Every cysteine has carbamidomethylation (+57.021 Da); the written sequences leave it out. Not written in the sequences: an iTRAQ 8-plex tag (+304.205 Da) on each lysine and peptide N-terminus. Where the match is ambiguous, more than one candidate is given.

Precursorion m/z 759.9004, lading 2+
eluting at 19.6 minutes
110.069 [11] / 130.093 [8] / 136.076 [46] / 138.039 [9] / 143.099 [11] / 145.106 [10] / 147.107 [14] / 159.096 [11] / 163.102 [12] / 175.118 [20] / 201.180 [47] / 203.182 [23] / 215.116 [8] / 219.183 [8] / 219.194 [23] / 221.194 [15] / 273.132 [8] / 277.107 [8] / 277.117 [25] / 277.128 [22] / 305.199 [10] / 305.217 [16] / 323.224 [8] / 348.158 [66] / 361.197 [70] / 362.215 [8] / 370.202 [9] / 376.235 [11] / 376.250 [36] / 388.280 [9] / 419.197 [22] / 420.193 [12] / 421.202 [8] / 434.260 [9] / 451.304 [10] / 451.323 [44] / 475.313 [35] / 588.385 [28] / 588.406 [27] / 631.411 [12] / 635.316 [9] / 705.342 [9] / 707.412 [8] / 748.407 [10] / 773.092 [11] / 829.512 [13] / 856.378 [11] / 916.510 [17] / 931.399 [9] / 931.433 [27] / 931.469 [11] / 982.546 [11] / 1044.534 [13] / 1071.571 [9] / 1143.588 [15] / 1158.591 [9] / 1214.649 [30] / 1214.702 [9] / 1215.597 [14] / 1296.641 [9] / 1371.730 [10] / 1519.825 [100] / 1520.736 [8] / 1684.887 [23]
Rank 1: AVLPETQDWR [99%]
Modified residues: only the fixed ones | Theoretical neutral mass: 1517.8145 Da | Intensity explained: 20% | Bond coverage: 6 of 9 | Precursor neutral mass: 1517.786 Da | Specificity: one end was not made by the enzyme | Order not fixed by the main ion series: P4-E5, T6-D8
Ion assignments: y1 (175.118), y2 (361.197), y5 (705.342), y7 (931.433), y9 (1143.588), b1 (376.250), b2 (475.313), b3 (588.406)

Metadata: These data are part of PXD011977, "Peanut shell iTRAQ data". Material from Arachis hypogaea was analysed. Experimental condition: run type: fraction series; material: shell; extract: high-pH reversed-phase peptide fraction; itraq channels: mixed treatment conditions. Digest: trypsin. Instrument = TripleTOF 5600.